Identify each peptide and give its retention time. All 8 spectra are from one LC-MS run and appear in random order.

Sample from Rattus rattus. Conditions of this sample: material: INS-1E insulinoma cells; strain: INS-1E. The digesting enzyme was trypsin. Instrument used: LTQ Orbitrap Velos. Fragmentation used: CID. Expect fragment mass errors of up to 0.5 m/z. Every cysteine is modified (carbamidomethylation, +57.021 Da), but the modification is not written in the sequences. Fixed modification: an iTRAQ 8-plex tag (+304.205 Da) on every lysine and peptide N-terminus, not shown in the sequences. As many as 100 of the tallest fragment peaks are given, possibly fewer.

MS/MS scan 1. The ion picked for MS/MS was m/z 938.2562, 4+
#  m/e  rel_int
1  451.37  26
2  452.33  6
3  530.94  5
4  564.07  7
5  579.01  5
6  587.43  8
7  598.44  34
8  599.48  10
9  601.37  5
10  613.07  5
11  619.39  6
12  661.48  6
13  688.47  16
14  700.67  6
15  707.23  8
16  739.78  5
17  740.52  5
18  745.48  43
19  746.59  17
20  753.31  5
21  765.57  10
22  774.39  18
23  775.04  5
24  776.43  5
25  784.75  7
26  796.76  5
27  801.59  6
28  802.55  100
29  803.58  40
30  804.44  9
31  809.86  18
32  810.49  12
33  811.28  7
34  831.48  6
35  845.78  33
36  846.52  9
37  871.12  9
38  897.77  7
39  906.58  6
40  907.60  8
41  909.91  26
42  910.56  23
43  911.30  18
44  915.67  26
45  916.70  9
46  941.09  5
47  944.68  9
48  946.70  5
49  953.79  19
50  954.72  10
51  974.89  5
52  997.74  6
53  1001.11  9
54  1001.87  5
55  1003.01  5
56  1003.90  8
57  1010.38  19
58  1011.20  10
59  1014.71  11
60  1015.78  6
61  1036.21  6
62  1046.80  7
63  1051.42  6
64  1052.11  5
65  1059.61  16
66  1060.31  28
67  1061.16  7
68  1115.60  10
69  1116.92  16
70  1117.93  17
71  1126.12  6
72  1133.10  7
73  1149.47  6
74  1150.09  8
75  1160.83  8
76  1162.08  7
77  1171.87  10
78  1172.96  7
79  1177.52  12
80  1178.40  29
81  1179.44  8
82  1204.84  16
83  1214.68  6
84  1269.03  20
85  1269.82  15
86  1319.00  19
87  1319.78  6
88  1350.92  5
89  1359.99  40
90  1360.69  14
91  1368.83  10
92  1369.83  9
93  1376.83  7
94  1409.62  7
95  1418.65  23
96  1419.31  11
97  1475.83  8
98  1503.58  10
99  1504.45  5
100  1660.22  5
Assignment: RTGPAATTLSDTAAAESLVDSSEVTVIGFFK (99%)
Marked peaks:
ion	m/z
y1+	451.37
y2+	598.44
y3+	745.48
y4+	802.55
y5+	915.67
y6+	1014.71
y7+	1115.60
b3+	619.39
b8++	530.94
b9++	587.43
b13++	774.39
b15++	845.78
b16++	909.91
b17++	953.79
b18++	1010.38
b19++	1059.61
b21++	1160.83
b23++	1269.03
b25++	1368.83
b26++	1418.65
b28++	1503.58
y6-NH3+	997.74
b3-H2O+	601.37
b17-H2O++	944.68
b18-H2O++	1001.11
b25-H2O++	1359.99
b11++ or a4+	688.47
y1+ M+1	452.33
y2+ M+1	599.48
y3+ M+1	746.59
y4+ M+1	803.58
y5+ M+1	916.70
y6+ M+1	1015.78
RT (min): 89.9

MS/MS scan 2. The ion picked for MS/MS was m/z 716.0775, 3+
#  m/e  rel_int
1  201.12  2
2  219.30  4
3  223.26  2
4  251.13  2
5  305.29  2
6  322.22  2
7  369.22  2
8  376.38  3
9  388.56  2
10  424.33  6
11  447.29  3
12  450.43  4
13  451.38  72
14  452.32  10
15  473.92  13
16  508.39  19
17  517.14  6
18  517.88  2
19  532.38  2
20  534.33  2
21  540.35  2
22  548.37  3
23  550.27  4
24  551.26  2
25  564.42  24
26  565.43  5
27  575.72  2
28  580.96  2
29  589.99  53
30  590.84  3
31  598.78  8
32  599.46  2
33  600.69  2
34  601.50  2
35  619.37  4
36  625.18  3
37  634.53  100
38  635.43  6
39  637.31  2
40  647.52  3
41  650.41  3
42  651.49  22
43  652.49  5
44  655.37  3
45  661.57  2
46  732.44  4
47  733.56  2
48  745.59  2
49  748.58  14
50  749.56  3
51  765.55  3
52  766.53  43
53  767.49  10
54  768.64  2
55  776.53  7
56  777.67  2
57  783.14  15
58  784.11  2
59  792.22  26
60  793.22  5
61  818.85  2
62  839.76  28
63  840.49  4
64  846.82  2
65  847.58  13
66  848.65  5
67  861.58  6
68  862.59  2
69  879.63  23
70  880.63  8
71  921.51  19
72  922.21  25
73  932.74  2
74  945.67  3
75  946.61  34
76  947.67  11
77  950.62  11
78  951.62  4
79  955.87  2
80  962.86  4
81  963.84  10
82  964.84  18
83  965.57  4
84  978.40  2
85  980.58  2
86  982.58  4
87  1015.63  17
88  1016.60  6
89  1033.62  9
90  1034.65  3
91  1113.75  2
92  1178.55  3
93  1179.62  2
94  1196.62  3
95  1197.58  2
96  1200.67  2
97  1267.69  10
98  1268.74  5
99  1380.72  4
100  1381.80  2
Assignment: AASLEAVSYAIDSLK (99%)
Marked peaks:
ion	m/z
y1+	451.38
y2+	564.42
y3+	651.49
y4+	766.53
y5+	879.63
y6+	950.62
y7+	1113.75
y9++	650.41
b1+	376.38
b2+	447.29
b3+	534.33
b4+	647.52
b5+	776.53
b6+	847.58
b7+	946.61
b7++	473.92
b8+	1033.62
b9+	1196.62
b10+	1267.69
b10++	634.53
b11+	1380.72
b13++	792.22
y5-H2O+	861.58
b8-H2O+	1015.63
b8-H2O++	508.39
b9-H2O++	589.99
b13-H2O++	783.14
b14-H2O++	839.76
b12++ or y4-H2O+	748.58
y1+ M+1	452.32
y2+ M+1	565.43
y3+ M+1	652.49
y4+ M+1	767.49
b5+ M+1	777.67
y5-H2O+ M+1	862.59
y5+ M+1	880.63
b7+ M+1	947.67
y6+ M+1	951.62
b8-H2O+ M+1	1016.60
b8+ M+1	1034.65
b9+ M+1	1197.58
b10+ M+1	1268.74
b11+ M+1	1381.80
RT (min): 84.1

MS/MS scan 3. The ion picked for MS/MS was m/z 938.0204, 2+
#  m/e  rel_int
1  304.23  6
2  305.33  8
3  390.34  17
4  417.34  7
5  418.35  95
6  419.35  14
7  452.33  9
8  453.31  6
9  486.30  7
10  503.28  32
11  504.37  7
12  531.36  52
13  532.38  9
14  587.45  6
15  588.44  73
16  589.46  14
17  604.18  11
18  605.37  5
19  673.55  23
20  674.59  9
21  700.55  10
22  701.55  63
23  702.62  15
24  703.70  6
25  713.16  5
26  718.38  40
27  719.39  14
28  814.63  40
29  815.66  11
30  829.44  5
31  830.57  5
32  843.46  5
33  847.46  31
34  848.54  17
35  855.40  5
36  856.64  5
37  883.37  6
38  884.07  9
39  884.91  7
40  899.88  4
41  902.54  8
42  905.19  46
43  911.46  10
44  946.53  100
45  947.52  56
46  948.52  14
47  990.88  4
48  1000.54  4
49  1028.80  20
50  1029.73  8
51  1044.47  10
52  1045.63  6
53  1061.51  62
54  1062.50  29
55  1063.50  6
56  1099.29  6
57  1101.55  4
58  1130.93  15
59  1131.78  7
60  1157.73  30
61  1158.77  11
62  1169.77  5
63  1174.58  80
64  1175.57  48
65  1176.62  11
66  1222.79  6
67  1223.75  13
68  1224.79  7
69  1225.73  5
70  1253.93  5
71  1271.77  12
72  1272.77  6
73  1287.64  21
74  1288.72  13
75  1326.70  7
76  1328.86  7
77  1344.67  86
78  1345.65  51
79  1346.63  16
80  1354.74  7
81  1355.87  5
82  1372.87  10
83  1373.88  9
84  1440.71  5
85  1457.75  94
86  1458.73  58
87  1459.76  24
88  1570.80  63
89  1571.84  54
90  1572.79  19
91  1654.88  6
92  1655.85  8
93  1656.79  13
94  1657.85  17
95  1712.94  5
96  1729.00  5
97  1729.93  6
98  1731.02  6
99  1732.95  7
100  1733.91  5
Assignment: LLGILDVENTPCAR (99%)
Marked peaks:
ion	m/z
y4+	503.28
y5+	604.18
y6+	718.38
y7+	847.46
y8+	946.53
y9+	1061.51
y10+	1174.58
y11+	1287.64
y12+	1344.67
y13+	1457.75
b1+	418.35
b3+	588.44
b4+	701.55
b5+	814.63
b7+	1028.80
b8+	1157.73
b9+	1271.77
b10+	1372.87
y4-NH3+	486.30
y7-H2O+	829.44
y9-NH3+	1044.47
y12-H2O+	1326.70
y13-NH3+	1440.71
b10-H2O+	1354.74
a1+	390.34
a4+	673.55
b2+ or y9++	531.36
b1+ M+1	419.35
y4+ M+1	504.37
b3+ M+1	589.46
y5+ M+1	605.37
b4+ M+1	702.62
y6+ M+1	719.39
b5+ M+1	815.66
y7+ M+1	848.54
y8+ M+1	947.52
b7+ M+1	1029.73
y9-NH3+ M+1	1045.63
y9+ M+1	1062.50
b8+ M+1	1158.77
y10+ M+1	1175.57
b9+ M+1	1272.77
y11+ M+1	1288.72
y12+ M+1	1345.65
b10+ M+1	1373.88
y13+ M+1	1458.73
RT (min): 81.8

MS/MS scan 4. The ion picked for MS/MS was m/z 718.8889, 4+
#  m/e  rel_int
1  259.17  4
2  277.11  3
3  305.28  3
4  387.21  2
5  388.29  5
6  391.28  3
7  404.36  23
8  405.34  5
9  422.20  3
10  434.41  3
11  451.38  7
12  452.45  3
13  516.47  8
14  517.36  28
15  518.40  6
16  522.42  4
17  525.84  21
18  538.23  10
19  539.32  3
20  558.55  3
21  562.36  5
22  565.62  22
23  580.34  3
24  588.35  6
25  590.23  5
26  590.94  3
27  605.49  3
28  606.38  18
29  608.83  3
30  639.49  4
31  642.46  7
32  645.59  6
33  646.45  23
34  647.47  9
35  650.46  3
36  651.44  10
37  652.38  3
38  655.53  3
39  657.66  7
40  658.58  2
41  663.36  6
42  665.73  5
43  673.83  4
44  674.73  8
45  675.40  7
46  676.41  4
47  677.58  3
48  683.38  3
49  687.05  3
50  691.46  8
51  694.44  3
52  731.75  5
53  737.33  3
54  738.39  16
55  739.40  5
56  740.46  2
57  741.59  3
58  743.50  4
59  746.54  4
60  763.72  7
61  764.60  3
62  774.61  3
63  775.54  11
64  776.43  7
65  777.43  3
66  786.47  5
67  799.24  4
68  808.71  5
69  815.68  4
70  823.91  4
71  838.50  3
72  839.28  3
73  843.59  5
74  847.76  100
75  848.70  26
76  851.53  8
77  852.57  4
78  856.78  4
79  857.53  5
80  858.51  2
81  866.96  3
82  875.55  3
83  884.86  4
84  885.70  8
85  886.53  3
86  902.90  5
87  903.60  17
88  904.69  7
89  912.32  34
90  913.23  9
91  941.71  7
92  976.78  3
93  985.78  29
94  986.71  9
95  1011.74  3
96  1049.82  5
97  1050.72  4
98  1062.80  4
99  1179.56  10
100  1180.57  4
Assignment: VIEEQM(ox)EPALEKLSIM(ox)SER (99%)
Marked peaks:
ion	m/z
y3+	391.28
y4+	538.23
y5+	651.44
y6+	738.39
y7+	851.53
y12++	847.76
y12+++	565.62
y13++	912.32
y14++	985.78
b1+	404.36
b2+	517.36
b3+	646.45
b4+	775.54
b5+	903.60
b6++	525.84
b7+	1179.56
b1+ M+1	405.34
b2+ M+1	518.40
y4+ M+1	539.32
b3+ M+1	647.47
y5+ M+1	652.38
y6+ M+1	739.40
b4+ M+1	776.43
y7+ M+1	852.57
b5+ M+1	904.69
b7+ M+1	1180.57
RT (min): 64.5

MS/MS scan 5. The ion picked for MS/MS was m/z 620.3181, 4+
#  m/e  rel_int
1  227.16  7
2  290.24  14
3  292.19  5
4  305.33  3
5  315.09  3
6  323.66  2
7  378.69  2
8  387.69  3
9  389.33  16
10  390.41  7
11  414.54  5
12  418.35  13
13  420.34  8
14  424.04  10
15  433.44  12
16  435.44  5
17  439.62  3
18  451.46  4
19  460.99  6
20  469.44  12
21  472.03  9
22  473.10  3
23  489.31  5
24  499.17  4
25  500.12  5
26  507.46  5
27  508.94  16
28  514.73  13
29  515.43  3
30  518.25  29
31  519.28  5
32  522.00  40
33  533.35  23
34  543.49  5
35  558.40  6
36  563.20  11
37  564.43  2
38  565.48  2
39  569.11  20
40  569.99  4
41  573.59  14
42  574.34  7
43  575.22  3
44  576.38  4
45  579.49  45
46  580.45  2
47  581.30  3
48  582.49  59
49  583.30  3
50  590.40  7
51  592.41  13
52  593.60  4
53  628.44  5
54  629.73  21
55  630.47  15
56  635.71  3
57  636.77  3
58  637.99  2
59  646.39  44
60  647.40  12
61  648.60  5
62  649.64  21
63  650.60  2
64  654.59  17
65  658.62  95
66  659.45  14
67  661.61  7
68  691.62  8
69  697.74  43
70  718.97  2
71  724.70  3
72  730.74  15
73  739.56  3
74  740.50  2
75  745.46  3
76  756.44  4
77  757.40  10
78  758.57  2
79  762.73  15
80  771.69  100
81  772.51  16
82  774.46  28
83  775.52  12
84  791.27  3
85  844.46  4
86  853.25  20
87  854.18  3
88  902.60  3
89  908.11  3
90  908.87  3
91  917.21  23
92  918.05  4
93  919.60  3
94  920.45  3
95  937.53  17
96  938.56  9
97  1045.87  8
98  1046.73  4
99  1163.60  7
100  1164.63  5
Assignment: RLASGGPVDTGPEYQQEVDR (99%)
Marked peaks:
ion	m/z
y2+	290.24
y3+	389.33
y4+	518.25
y5+	646.39
y6+	774.46
y7+	937.53
y7++	469.44
y9+	1163.60
y9++	582.49
y12++	718.97
b6++	424.04
b8++	522.00
b9++	579.49
b11++	658.62
b13++	771.69
b14++	853.25
b15++	917.21
y6-H2O+	756.44
y6-NH3+	757.40
b11-H2O++	649.64
b13-H2O++	762.73
a1+	433.44
y4+ M+1	519.28
y5+ M+1	647.40
y6-NH3+ M+1	758.57
y6+ M+1	775.52
y7+ M+1	938.56
y9+ M+1	1164.63
RT (min): 45.3

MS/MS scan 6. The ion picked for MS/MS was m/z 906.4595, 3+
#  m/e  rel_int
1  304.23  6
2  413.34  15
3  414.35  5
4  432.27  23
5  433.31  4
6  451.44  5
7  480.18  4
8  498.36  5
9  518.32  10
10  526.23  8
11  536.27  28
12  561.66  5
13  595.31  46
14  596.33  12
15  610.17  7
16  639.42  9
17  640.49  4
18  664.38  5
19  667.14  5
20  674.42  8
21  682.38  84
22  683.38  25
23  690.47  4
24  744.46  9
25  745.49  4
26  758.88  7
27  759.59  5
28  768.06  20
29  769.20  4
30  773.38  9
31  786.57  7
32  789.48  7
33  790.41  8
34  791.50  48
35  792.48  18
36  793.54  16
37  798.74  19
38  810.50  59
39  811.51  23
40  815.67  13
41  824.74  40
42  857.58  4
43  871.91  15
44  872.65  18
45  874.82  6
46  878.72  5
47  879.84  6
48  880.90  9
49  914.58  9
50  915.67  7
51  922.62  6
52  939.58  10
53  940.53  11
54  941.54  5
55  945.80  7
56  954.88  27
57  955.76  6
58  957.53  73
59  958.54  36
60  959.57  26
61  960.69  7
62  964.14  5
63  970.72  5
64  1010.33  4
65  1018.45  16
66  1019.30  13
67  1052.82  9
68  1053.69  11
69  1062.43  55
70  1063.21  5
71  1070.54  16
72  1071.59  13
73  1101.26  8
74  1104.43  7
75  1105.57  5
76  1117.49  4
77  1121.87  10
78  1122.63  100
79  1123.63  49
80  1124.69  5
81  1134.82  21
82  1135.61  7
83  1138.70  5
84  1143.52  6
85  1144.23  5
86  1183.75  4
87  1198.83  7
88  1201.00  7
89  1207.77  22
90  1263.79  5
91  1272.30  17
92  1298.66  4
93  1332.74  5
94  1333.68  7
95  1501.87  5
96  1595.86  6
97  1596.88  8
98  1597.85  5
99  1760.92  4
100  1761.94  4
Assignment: SGSPGTPAYPLSDLLFQSYQER (99%)
Marked peaks:
ion	m/z
y2+	304.23
y3+	432.27
y4+	595.31
y5+	682.38
y6+	810.50
y7+	957.53
y8+	1070.54
y9+	1183.75
y10+	1298.66
y13+	1595.86
y13++	798.74
y16++	964.14
b3+	536.27
b5+	690.47
b6+	791.50
b9+	1122.63
b11+	1332.74
b11++	667.14
b13++	768.06
b14++	824.74
b15+	1760.92
b15++	880.90
b17++	1018.45
b18++	1062.43
b20++	1207.77
b21++	1272.30
y5-H2O+	664.38
y7-H2O+	939.58
y7-NH3+	940.53
y13-H2O++	789.48
b3-H2O+	518.32
b6-H2O+	773.38
b14-H2O++	815.67
b16++ or y16-H2O++	954.88
b19-H2O++ or y20++	1134.82
y3+ M+1	433.31
y4+ M+1	596.33
y5+ M+1	683.38
b6+ M+1	792.48
y6+ M+1	811.51
y7+ M+1	958.54
y8+ M+1	1071.59
b9+ M+1	1123.63
b15+ M+1	1761.94
RT (min): 81.4

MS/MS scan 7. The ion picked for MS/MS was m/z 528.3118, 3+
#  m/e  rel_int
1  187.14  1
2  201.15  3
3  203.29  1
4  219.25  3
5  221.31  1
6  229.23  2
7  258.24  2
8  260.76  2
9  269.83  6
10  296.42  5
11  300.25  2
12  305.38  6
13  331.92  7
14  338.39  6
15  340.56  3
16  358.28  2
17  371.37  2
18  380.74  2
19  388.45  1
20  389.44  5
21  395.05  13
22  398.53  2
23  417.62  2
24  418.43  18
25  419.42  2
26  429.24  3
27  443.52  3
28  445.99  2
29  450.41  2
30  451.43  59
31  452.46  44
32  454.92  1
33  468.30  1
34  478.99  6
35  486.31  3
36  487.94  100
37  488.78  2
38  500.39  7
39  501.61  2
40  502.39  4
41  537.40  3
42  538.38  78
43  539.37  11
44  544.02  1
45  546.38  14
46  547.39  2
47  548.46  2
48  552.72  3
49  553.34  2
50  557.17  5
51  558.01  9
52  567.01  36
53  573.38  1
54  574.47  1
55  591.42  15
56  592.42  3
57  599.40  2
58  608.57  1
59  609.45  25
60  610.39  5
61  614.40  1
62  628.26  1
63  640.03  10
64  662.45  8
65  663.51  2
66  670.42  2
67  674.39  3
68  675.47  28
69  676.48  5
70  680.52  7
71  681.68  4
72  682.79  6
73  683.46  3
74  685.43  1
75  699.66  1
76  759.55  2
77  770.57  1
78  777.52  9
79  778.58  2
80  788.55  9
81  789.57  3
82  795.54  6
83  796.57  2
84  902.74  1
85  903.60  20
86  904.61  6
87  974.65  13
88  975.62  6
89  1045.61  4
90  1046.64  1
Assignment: LQELDAASK (99%)
Marked peaks:
ion	m/z
y1+	451.43
y2+	538.38
y3+	609.45
y4+	680.52
y5+	795.54
b1+	418.43
b2+	546.38
b3+	675.47
b4+	788.55
b4++	395.05
b5+	903.60
b6+	974.65
b6++	487.94
b7+	1045.61
b8++	567.01
y3-H2O+	591.42
y4-H2O+	662.45
y5-H2O+	777.52
b8-H2O++	558.01
b1+ M+1	419.42
y2+ M+1	539.37
b2+ M+1	547.39
y3+ M+1	610.39
y4-H2O+ M+1	663.51
b3+ M+1	676.48
y5-H2O+ M+1	778.58
b4+ M+1	789.57
y5+ M+1	796.57
b5+ M+1	904.61
b6+ M+1	975.62
b7+ M+1	1046.64
RT (min): 55.9

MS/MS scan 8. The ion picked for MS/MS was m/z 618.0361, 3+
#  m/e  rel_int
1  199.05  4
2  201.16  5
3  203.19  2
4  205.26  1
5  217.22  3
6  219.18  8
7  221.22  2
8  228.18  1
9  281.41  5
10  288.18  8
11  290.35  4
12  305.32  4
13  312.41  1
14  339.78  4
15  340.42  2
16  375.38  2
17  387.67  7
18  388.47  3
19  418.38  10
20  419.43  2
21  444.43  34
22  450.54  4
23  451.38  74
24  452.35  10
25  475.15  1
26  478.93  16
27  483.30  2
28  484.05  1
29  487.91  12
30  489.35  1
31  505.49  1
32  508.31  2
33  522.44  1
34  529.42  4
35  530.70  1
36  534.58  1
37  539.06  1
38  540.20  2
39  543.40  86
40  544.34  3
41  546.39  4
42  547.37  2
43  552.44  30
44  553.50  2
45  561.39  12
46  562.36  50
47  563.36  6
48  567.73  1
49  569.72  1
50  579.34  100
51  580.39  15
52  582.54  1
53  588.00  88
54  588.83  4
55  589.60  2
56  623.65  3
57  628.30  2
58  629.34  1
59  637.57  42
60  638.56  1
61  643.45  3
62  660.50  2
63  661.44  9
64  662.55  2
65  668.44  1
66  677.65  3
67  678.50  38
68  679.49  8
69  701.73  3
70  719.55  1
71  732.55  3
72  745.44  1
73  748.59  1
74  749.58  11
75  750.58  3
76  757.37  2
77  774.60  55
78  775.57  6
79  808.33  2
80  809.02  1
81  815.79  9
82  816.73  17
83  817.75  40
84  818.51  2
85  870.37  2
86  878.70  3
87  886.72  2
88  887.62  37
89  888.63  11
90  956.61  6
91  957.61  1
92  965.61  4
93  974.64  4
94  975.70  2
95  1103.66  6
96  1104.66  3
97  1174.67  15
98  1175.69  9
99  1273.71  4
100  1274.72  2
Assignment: LGADLLSEAVQK (99%)
Marked peaks:
ion	m/z
y1+	451.38
y2+	579.34
y2++	290.35
y3+	678.50
y3++	339.78
y4+	749.58
y5+	878.70
y6+	965.61
y6++	483.30
b1+	418.38
b3+	546.39
b4+	661.44
b5+	774.60
b6+	887.62
b6++	444.43
b7+	974.64
b7++	487.91
b8+	1103.66
b8++	552.44
b9+	1174.67
b9++	588.00
b10+	1273.71
b10++	637.57
y2-H2O+	561.39
y2-NH3+	562.36
y3-H2O+	660.50
y4-NH3+	732.55
b4-H2O+	643.45
b7-H2O+	956.61
b7-H2O++	478.93
b8-H2O++	543.40
b1+ M+1	419.43
y1+ M+1	452.35
y2-NH3+ M+1	563.36
y2+ M+1	580.39
b4+ M+1	662.55
y3+ M+1	679.49
y4+ M+1	750.58
b5+ M+1	775.57
b6+ M+1	888.63
b7-H2O+ M+1	957.61
b7+ M+1	975.70
b8+ M+1	1104.66
b9+ M+1	1175.69
b10+ M+1	1274.72
RT (min): 72.4